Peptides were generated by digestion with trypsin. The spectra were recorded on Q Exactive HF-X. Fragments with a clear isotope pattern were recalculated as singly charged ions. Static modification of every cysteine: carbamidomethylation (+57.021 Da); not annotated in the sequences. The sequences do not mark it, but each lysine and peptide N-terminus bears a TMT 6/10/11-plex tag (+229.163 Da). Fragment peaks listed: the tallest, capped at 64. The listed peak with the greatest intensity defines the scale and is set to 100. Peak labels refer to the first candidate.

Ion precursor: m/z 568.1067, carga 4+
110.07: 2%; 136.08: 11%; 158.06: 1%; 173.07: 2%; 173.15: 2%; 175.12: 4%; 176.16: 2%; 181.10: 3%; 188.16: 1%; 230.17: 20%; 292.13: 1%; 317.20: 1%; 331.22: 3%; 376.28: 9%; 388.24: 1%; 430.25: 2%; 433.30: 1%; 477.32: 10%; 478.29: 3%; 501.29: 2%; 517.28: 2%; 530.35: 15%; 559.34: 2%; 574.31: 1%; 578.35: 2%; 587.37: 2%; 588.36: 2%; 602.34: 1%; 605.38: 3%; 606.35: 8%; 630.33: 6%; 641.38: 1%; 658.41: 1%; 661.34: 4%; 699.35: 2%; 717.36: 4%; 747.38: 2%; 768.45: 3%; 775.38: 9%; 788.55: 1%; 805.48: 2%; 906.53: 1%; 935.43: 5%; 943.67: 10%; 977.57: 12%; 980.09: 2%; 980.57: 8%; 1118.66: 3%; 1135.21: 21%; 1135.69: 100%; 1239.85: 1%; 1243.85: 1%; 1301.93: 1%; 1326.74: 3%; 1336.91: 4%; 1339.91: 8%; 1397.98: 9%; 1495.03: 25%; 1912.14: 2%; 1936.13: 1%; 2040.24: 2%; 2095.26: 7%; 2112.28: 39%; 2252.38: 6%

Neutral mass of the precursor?
Applying (m/z − 1.00728) × 4 yields 2268.398 Da.

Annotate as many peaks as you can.
tag ion = 230.17, b1 = 317.20, y1 = 376.28, b2 = 388.24, b3 = 517.28, b4 = 574.31, b5 = 661.34, a6 = 747.38, b6 = 775.38, y4 = 943.67, prec²⁺ = 1135.21, b9 = 1326.74, y6 = 1397.98, y7 = 1495.03

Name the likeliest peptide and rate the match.
SAEGSNPPKPLKK (99%)

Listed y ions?
y1, y4, y6 and y7.

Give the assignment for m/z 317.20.
The ion observed at m/z 317.20 is b1. It represents the first residue (S), charge 1+.